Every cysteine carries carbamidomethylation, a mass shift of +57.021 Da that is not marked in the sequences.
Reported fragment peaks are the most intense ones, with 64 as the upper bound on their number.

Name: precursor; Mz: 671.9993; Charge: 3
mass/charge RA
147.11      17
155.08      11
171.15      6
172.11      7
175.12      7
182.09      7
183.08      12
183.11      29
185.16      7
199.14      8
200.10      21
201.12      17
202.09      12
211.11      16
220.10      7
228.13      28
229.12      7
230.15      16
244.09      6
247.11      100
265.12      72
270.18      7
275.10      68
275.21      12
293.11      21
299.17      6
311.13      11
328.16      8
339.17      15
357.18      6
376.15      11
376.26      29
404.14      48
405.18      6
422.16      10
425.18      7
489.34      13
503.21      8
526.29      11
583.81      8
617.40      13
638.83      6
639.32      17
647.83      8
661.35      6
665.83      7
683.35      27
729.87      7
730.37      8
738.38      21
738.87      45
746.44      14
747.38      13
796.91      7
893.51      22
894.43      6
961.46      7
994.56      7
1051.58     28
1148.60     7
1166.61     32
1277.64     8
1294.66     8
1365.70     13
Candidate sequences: {"EYEVQAQDGTFEQITKK": 0.99}
Modified residues: none | Chemical formula: C88H136N22O32 | Theoretical neutral mass: 2012.9691 Da | Intensity explained: 73% | Source protein: Small ribosomal subunit protein uS2 (rpsB, B6EK57) | Position in protein: 116-132 | Precursor neutral mass: 2012.976 Da | Order not shown by the fragments: E1-Y2
Ion assignments:
m/z 147.11: y1
m/z 172.11: int. QA-CO
m/z 200.10: int. QA
m/z 201.12: int. EV-CO
m/z 211.11: int. EV-H2O
m/z 228.13: int. VQ
m/z 229.12: int. EV
m/z 230.15: int. TK
m/z 244.09: int. QD
m/z 265.12: a2
m/z 275.10: b2-H2O
m/z 275.21: y2
m/z 293.11: b2
m/z 299.17: int. VQA
m/z 328.16: int. QAQ
m/z 339.17: int. EVQ-H2O
m/z 357.18: int. EVQ
m/z 376.26: y3
m/z 404.14: b3-H2O
m/z 405.18: int. FEQ
m/z 422.16: b3
m/z 489.34: y4
m/z 503.21: b4-H2O
m/z 526.29: y9++
m/z 583.81: y10++
m/z 617.40: y5
m/z 638.83: y11-H2O++
m/z 639.32: y11-NH3++
m/z 647.83: y11++
m/z 683.35: y12++
m/z 738.38: y13-H2O++
m/z 738.87: y13-NH3++
m/z 746.44: y6
m/z 747.38: y13++
m/z 796.91: y14++
m/z 893.51: y7
m/z 994.56: y8
m/z 1051.58: y9
m/z 1148.60: y10-H2O
m/z 1166.61: y10
m/z 1277.64: y11-NH3
m/z 1294.66: y11
m/z 1365.70: y12

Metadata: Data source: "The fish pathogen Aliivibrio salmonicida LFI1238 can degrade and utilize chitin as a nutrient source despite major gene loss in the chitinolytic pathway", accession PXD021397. In terms of species, the sample is from Aliivibrio salmonicida LFI1238. Conditions of this sample: strain: LFI1238; medium: minimal medium with 1% beta-chitin as sole carbon source; time: mid-exponential phase. Protease for the digest: trypsin. Acquisition details: instrument Q Exactive, fragmentation HCD.